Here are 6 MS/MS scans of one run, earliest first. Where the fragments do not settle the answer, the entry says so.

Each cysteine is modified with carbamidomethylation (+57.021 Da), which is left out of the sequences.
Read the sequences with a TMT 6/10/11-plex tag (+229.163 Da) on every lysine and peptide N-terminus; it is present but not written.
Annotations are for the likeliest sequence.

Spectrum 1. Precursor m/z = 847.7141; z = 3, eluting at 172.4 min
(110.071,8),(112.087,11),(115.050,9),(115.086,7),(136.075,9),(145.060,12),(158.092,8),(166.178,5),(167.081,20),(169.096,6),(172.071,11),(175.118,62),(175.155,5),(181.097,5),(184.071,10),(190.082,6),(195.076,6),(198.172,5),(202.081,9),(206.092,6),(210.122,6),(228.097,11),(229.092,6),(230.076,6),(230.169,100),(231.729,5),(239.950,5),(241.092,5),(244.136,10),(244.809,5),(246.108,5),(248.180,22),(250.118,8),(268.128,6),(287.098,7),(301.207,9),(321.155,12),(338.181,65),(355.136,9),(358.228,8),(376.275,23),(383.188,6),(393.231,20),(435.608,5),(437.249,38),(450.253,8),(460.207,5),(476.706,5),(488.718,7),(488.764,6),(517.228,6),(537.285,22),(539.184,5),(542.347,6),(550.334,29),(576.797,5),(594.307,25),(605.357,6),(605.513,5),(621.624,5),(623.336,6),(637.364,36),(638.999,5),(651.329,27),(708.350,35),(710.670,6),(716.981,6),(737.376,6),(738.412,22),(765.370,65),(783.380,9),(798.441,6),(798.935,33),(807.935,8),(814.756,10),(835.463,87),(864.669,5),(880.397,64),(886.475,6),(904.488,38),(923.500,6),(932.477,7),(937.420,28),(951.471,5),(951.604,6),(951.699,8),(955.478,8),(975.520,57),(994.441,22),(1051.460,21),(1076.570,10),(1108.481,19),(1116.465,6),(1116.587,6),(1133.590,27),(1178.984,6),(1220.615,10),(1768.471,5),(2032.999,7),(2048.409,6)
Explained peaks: 175.118 y1 | 338.181 y2 | 437.249 y3 | 550.334 y4 | 637.364 y5 | 738.412 y6 | 835.463 y7 | 393.231 b1 | 450.253 b2 | 537.285 b3 | 594.307 b4 | 651.329 b5 | 708.350 b6 | 765.370 b7 | 880.397 b8 | 937.420 b9 | 994.441 b10 | 1051.460 b11 | 1108.481 b12 | 158.092 y1-NH3 | 321.155 y2-NH3 | 904.488 y8-H2O | 975.520 y9-H2O | 1076.570 y10-H2O | 1133.590 y11-H2O | 1220.615 y12-H3PO4 | 623.336 a5 | 737.376 a7 | 115.050 int. GG | 145.060 int. GS | 172.071 int. GGG | 184.071 int. GSG-H2O | 202.081 int. GSG | 229.092 int. GGGG | 230.076 int. GGN(deam) | 287.098 int. GGGN(deam) | 112.087 immonium R-NH3 | 136.075 immonium Y | 230.169 cleaved tag
Top candidate: YGSGGGGN(deam)GGGGGGS(ph)GTASPTSLVYR isolated at M+1 - 90%
Elemental formula: C99[13C]4H160N30[15N]O42P

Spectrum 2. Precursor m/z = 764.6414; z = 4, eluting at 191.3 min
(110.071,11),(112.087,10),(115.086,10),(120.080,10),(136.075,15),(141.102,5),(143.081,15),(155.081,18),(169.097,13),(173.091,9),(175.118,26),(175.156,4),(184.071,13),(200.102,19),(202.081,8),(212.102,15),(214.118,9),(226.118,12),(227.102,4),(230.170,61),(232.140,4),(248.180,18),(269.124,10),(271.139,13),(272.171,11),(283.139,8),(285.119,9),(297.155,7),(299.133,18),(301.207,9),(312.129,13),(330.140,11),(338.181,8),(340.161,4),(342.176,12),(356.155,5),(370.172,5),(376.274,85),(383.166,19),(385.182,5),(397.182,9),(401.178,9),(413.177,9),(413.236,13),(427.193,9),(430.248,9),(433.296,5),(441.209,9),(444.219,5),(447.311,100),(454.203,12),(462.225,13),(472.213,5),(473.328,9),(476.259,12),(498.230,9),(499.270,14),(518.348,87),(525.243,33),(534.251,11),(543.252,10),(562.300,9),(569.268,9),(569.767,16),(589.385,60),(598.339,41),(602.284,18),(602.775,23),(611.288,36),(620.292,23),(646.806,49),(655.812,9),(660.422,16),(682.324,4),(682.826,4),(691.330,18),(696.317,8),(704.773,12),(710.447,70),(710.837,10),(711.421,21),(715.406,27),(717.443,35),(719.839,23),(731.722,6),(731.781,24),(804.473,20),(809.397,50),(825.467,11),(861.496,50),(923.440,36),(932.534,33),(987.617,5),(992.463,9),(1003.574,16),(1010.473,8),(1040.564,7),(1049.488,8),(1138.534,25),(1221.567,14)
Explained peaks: 376.274 y1 | 447.311 y2 | 518.348 y3 | 589.385 y4 | 660.422 y5 | 717.443 y6 | 804.473 y7 | 861.496 y8 | 932.534 y9 | 1003.574 y10 | 301.207 b1 | 430.248 b2 | 696.317 b4 | 809.397 b5 | 923.440 b6 | 1010.473 b7 | 1138.534 b9 | 499.270 b3-H3PO4 | 598.339 b4-H3PO4 | 711.421 b5-H3PO4 | 825.467 b6-H3PO4 | 992.463 b7-H2O | 1049.488 b8-H2O | 1040.564 b9-H3PO4 | 1221.567 b10-H2O | 115.086 int. AA-CO | 143.081 int. AA | 155.081 int. AT-H2O | 173.091 int. AT | 184.071 int. NS-H2O | 200.102 int. AAG | 202.081 int. NS | 214.118 int. AAA | 271.139 int. AAGA | 330.140 int. NSGA | 230.170 cleaved tag
Top candidate: AES(ph)VLNSGATAAGAAAASGGGAAAGSGAAAAK isolated at M+1 - 99%
Elemental formula: C117[13C]8H211N36[15N]2O48P | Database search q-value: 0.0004

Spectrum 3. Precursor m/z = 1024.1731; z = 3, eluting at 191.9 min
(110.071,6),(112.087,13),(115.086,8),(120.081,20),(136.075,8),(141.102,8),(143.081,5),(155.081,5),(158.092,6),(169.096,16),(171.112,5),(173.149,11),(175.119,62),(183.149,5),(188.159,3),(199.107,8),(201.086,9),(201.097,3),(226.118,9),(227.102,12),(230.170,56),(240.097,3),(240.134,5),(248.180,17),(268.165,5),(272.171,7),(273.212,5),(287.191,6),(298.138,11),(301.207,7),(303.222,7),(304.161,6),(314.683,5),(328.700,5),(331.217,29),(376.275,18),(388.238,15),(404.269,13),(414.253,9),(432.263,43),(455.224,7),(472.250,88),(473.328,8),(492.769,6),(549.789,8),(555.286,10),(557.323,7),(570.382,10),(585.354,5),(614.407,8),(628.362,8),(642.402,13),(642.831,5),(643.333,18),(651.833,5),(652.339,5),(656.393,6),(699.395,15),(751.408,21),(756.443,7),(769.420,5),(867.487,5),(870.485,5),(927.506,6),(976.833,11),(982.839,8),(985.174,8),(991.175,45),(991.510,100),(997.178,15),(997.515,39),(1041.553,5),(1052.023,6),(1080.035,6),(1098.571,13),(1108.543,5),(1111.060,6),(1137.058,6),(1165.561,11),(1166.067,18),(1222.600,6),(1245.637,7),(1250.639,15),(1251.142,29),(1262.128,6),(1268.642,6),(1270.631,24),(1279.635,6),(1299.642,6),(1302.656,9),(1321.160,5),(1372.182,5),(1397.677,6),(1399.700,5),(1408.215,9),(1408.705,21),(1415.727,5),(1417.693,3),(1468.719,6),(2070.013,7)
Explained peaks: 175.119 y1 | 304.161 y2 | 472.250 y4 | 331.217 b1 | 432.263 b2 | 642.402 b4 | 756.443 b6 | 870.485 b8 | 927.506 b9 | 1041.553 b11 | 1098.571 b12 | 1245.637 b13 | 1302.656 b14 | 1111.060 b23^2 | 158.092 y1-NH3 | 455.224 y4-NH3 | 555.286 y5-H3PO4 | 751.408 y7-H3PO4 | 643.333 y12-H3PO4^2 | 1080.035 y23-H3PO4^2 | 1108.543 y24-H3PO4^2 | 1137.058 y25-H3PO4^2 | 1165.561 y26-H3PO4^2 | 1270.631 y28-H3PO4^2 | 1321.160 y29-H3PO4^2 | 414.253 b2-H2O | 1250.639 b26-H3PO4^2 | 303.222 a1 | 404.269 a2 | 614.407 a4 | 991.175 precursor-H3PO4^3 | 115.086 int. AA-CO | 141.102 int. PA-CO | 143.081 int. AA | 169.096 int. PA | 171.112 int. LG | 199.107 int. TP | 201.086 int. AE | 268.165 int. PLG | 298.138 int. PAE | 112.087 immonium R-NH3 | 120.081 immonium F | 136.075 immonium Y | 230.170 cleaved tag | 991.510 precursor-H3PO4^3 13C | 1166.067 y26-H3PO4^2 13C | 1251.142 b26-H3PO4^2 13C
Top candidate: TTPLGGGGGGGGFGLAAESYGARPVT(ph)PAER isolated at M+1 - 98%
Elemental formula: C127[13C]4H207N37[15N]O45P | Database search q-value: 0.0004

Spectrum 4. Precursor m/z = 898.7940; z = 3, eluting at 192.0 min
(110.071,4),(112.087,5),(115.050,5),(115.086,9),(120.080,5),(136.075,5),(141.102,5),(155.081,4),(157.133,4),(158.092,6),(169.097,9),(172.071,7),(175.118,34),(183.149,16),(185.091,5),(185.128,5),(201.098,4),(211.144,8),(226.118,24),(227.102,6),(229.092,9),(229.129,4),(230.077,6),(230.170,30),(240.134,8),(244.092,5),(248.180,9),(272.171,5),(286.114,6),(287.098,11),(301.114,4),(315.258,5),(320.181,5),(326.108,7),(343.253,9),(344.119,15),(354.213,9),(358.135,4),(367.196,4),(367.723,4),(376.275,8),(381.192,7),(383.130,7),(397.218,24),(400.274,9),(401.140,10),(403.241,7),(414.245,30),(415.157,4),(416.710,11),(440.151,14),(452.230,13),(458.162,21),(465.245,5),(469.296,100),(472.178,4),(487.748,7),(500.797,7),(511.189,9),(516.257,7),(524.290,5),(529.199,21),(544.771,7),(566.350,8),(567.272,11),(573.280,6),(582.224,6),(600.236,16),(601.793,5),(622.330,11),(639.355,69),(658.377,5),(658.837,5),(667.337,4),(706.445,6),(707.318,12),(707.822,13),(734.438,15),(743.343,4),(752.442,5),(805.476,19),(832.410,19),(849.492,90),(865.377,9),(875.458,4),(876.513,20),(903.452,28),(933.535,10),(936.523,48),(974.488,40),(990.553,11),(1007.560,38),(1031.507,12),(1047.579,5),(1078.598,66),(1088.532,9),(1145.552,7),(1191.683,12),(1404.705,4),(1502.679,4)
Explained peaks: 175.118 y1 | 414.245 y4 | 639.355 y6 | 320.181 y6^2 | 752.442 y7 | 849.492 y8 | 936.523 y9 | 1007.560 y10 | 1078.598 y11 | 1191.683 y12 | 343.253 b1 | 400.274 b2 | 567.272 b3 | 832.410 b6 | 903.452 b7 | 974.488 b8 | 1031.507 b9 | 1088.532 b10 | 1145.552 b11 | 1502.679 b16 | 158.092 y1-NH3 | 229.129 y2-NH3 | 397.218 y4-NH3 | 622.330 y6-NH3 | 469.296 b3-H3PO4 | 566.350 b4-H3PO4 | 734.438 b6-H3PO4 | 805.476 b7-H3PO4 | 876.513 b8-H3PO4 | 933.535 b9-H3PO4 | 990.553 b10-H3PO4 | 1047.579 b11-H3PO4 | 1404.705 b16-H3PO4 | 315.258 a1 | 875.458 a7 | 115.050 int. GG | 141.102 int. PA-CO | 157.133 int. AI-CO | 169.097 int. PA | 172.071 int. GGG | 183.149 int. PI-CO | 185.091 int. SP | 185.128 int. AI | 211.144 int. PI | 226.118 int. PQ | 229.092 int. GGGG | 230.077 int. GGD | 240.134 int. PAA | 244.092 int. GDA | 287.098 int. GGGD | 301.114 int. GGDA | 465.245 int. PQPAA | 112.087 immonium R-NH3 | 230.170 cleaved tag
Top candidate: LGS(ph)PPAAAGGGGGGDAIAASPIPQPAAR isolated at M+1 - 99%
Elemental formula: C110[13C]4H187N33[15N]O39P | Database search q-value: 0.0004

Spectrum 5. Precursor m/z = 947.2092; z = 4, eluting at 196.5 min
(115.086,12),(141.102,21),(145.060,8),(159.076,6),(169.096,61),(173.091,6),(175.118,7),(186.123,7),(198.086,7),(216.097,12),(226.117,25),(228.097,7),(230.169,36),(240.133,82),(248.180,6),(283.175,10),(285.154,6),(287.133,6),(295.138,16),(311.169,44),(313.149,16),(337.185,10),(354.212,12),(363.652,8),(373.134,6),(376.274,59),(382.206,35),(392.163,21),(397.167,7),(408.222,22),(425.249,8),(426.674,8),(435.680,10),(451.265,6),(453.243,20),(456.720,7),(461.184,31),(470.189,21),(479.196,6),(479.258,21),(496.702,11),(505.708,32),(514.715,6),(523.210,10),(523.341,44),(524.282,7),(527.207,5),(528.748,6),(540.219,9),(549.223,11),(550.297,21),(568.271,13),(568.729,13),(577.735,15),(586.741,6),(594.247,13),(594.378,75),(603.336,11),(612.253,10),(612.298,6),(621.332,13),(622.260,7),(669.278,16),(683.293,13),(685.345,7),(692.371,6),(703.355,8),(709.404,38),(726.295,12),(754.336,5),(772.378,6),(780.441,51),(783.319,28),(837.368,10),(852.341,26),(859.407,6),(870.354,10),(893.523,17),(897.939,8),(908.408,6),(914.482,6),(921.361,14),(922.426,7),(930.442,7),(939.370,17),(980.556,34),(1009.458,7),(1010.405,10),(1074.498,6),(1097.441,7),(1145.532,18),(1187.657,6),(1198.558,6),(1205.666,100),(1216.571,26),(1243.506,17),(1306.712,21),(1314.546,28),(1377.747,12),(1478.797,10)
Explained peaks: 376.274 y1 | 523.341 y2 | 594.378 y3 | 709.404 y4 | 780.441 y5 | 893.523 y6 | 980.556 y7 | 1205.666 y9 | 603.336 y9^2 | 1306.712 y10 | 1377.747 y11 | 1478.797 y12 | 397.167 b1 | 612.253 b4 | 669.278 b5 | 726.295 b6 | 783.319 b7 | 870.354 b8 | 1243.506 b13 | 1314.546 b14 | 692.371 y4-NH3 | 382.206 y5-NH3^2 | 1187.657 y9-H2O | 523.210 b3-H2O | 594.247 b4-H2O | 685.345 b7-H3PO4 | 772.378 b8-H3PO4 | 852.341 b8-H2O | 859.407 b9-H3PO4 | 939.370 b9-H2O | 930.442 b10-H3PO4 | 1010.405 b10-H2O | 1097.441 b11-H2O | 1074.498 b12-H3PO4 | 1145.532 b13-H3PO4 | 1216.571 b14-H3PO4 | 141.102 int. AP-CO | 145.060 int. GS | 159.076 int. SA | 169.096 int. AP | 173.091 int. AT | 198.086 int. QS-H2O | 216.097 int. QS | 226.117 int. PQ | 240.133 int. AAP | 285.154 int. AAAA | 287.133 int. ASGA | 295.138 int. PQS-H2O | 311.169 int. AAPA | 313.149 int. PQS | 337.185 int. PAAP | 373.134 int. AADD | 408.222 int. PAAPA | 453.243 int. PAAAAA | 479.258 int. PAAPAA | 612.298 int. PQSLAD | 230.169 cleaved tag
Top candidate: S(ph)GSAGGGSSASGAAPAAPAAAAADDATATPQSLADAFK isolated at M+1 - 70%; alternatively SGS(ph)AGGGSSASGAAPAAPAAAAADDATATPQSLADAFK isolated at M+1 - 30%
Same sequence; the site is what is uncertain.

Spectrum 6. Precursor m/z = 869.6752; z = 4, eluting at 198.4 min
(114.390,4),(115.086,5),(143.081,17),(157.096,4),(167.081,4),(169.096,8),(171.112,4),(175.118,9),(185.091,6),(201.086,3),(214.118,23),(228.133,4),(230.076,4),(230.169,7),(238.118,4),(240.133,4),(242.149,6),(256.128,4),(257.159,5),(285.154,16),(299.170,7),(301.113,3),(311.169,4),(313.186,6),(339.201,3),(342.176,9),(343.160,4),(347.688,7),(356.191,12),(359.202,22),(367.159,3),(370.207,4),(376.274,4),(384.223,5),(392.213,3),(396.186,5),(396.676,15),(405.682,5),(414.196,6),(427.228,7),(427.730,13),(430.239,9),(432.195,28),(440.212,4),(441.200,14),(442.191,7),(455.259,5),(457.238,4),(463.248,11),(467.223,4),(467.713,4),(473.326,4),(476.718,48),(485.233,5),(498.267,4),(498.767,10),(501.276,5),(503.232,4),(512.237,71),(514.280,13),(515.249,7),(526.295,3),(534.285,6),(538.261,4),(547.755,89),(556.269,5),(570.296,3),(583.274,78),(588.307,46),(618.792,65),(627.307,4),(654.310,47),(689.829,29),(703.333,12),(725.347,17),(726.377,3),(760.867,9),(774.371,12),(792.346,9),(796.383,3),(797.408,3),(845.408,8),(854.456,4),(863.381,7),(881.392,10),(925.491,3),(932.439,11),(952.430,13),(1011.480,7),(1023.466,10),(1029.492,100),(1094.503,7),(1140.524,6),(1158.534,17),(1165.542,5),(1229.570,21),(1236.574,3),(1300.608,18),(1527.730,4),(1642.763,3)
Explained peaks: 175.118 y1 | 359.202 y3 | 430.239 y4 | 501.276 y5 | 588.307 y6 | 703.333 y7 | 774.371 y8 | 845.408 y9 | 932.439 y10 | 1029.492 y11 | 515.249 y11^2 | 1158.534 y12 | 1229.570 y13 | 1300.608 y14 | 1527.730 y17 | 1642.763 y18 | 881.392 b6 | 952.430 b7 | 1023.466 b8 | 1094.503 b9 | 1165.542 b10 | 1236.574 b11 | 342.176 y3-NH3 | 570.296 y6-H2O | 1011.480 y11-H2O | 1140.524 y12-H2O | 514.280 b3-H3PO4 | 792.346 b5-H2O | 863.381 b6-H2O | 854.456 b7-H3PO4 | 925.491 b8-H3PO4 | 214.118 int. AAA | 228.133 int. GGL | 230.076 int. DGG | 238.118 int. PSA-H2O | 240.133 int. AAP | 242.149 int. AAV | 256.128 int. PSA | 285.154 int. AAAA | 299.170 int. GGLA | 301.113 int. ADGG | 313.186 int. AAAV | 343.160 int. DGGL | 442.191 int. PSAAD | 230.169 cleaved tag
Top candidate: SQS(ph)PTAAAAAAAAAAAVAADGGLAAEPSAADSAAPSR isolated at M+1 - 95%
Elemental formula: C138[13C]4H234N42[15N]O56P | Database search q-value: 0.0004

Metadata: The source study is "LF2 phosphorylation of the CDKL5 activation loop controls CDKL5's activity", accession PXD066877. Species of origin: Chlamydomonas reinhardtii. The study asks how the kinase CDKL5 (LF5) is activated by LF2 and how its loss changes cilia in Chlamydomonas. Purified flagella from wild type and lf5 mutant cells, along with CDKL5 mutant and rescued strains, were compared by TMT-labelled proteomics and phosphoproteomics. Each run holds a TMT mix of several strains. Recorded for this sample: method: TMT 6-plex, Q Exactive Plus. enzyme=trypsin. Ions fragmented via HCD.